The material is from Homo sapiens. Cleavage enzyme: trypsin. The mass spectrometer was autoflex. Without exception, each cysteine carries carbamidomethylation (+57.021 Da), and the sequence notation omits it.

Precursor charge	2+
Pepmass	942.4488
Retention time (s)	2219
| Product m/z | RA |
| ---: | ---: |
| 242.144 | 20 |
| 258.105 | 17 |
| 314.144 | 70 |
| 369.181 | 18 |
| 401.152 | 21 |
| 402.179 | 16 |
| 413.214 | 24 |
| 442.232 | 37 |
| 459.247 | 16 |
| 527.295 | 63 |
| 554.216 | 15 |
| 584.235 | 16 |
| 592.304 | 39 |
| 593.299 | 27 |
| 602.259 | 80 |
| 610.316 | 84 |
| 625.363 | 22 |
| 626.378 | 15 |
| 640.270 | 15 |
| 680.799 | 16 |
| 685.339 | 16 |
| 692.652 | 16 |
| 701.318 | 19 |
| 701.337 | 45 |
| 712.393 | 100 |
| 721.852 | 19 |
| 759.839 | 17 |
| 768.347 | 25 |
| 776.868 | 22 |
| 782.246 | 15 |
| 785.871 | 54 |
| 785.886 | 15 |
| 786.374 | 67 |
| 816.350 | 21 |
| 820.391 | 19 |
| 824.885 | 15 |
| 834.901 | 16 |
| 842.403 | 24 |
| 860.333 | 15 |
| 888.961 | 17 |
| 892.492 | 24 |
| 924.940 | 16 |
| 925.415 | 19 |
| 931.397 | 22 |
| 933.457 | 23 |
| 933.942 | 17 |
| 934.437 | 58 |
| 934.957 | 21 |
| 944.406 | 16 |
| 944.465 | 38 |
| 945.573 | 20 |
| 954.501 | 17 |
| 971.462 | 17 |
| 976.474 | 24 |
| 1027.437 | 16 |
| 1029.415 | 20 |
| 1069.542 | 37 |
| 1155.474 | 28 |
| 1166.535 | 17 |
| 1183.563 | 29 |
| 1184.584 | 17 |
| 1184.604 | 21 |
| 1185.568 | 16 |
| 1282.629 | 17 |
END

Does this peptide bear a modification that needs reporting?
No, none to report.

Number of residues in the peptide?
A total of 17 residues.

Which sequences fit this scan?
EAIQCVDNNQSVLVSAH, 0.98

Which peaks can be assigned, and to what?
712.39 y7
602.26 b5
314.14 y3
786.37 y14^2 iso1
785.87 y14^2
701.34 b6
442.23 b4
1183.56 y11
1155.47 b10-NH3
842.40 y15^2
413.21 y4
933.46 p-H2O^2
625.36 y6
776.87 y14-H2O^2
816.35 b7
721.85 y13^2
933.94 p-NH3^2
954.50 y9
1282.63 y12
1166.54 y11-NH3
402.18 int IQC

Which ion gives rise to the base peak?
m/z 712.393 is due to y7, that is, the last 7 residues (SVLVSAH), charge 1+.

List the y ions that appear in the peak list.
y3, y4, y6, y7, y9, y11, y12, y13, y14 and y15.